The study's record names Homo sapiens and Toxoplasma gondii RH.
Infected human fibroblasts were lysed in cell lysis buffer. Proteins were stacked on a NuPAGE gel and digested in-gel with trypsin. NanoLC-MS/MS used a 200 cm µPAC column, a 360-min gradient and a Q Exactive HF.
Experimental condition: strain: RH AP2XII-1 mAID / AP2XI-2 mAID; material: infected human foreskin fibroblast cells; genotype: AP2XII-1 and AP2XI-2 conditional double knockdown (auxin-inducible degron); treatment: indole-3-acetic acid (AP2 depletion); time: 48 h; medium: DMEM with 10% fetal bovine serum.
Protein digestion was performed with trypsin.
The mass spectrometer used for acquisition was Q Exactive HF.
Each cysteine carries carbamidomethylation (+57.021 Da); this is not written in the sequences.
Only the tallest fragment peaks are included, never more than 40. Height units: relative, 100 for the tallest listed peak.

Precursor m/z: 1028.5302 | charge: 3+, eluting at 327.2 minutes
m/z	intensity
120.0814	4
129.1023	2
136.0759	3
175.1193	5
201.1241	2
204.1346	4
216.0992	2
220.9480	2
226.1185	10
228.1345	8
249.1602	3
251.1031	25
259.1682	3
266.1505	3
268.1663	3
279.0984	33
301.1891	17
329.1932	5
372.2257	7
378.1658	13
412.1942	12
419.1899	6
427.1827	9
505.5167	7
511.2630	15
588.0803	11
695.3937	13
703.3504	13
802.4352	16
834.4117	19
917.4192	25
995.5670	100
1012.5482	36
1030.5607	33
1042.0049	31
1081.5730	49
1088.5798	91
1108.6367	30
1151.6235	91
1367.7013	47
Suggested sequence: DYVQPQWVMDSINTGIQLPIHLYAPGK - probable
Mods: none | Intensity explained: 31% | Protein's organism: Toxoplasma gondii | Order not fixed by the main ion series: D1-Y2, Q4-W7, V8-L18, P19-Y23, G26-K27
Fragment matches:
120.0814	4	?
129.1023	2	y1-H2O
136.0759	3	imm. Y
175.1193	5	?
201.1241	2	?
204.1346	4	y2
216.0992	2	?
220.9480	2	?
226.1185	10	internal APG
228.1345	8	?
249.1602	3	?
251.1031	25	a2
259.1682	3	?
266.1505	3	?
268.1663	3	?
279.0984	33	b2
301.1891	17	y3
329.1932	5	?
372.2257	7	y4
378.1658	13	b3
412.1942	12	?
419.1899	6	?
427.1827	9	?
505.5167	7	?
511.2630	15	?
588.0803	11	?
695.3937	13	y13-NH3²⁺
703.3504	13	?
802.4352	16	?
834.4117	19	?
917.4192	25	b7
995.5670	100	y9
1012.5482	36	?
1030.5607	33	?
1042.0049	31	?
1081.5730	49	?
1088.5798	91	?
1108.6367	30	?
1151.6235	91	?
1367.7013	47	?